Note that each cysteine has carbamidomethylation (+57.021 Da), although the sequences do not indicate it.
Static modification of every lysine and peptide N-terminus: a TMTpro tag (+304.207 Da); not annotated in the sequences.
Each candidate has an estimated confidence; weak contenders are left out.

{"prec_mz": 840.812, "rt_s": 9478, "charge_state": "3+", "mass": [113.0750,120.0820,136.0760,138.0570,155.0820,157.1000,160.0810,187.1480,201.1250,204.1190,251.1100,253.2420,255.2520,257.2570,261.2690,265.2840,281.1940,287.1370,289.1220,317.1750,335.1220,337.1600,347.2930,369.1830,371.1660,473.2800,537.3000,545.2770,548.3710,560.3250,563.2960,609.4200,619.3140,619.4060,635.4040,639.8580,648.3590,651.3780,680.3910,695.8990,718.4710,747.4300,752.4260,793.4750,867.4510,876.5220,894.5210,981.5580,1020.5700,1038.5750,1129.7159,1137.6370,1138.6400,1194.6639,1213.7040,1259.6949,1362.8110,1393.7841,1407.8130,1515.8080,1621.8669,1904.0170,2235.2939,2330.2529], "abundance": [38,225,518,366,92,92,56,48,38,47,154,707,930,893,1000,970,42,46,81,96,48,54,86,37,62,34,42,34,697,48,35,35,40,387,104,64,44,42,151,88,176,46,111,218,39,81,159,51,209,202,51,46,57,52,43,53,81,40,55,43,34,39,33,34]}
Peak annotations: {"imm. F": 120.0820, "imm. Y": 136.0760, "y2": 548.3710, "y3": 619.4060, "b3": 680.3910, "y4": 718.4710, "b4": 793.4750, "b5": 894.5210, "b6": 981.5580, "b7-H2O": 1020.5700, "b7": 1038.5750, "b8": 1137.6370, "b8 M+1": 1138.6400, "b9": 1194.6639, "b14-H2O": 1621.8669}
Ranked matches:
1. LFDLTSGVGTLSGSYVAPK | 99%
Modified residues: only the fixed ones
Calculated mass: 2519.4132 Da
Share of listed intensity explained: 30%

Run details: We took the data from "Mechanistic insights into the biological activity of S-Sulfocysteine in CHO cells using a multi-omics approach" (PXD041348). The biological material was derived from Cricetulus griseus. The proteins had been digested by trypsin. Analysis was carried out on timsTOF Pro.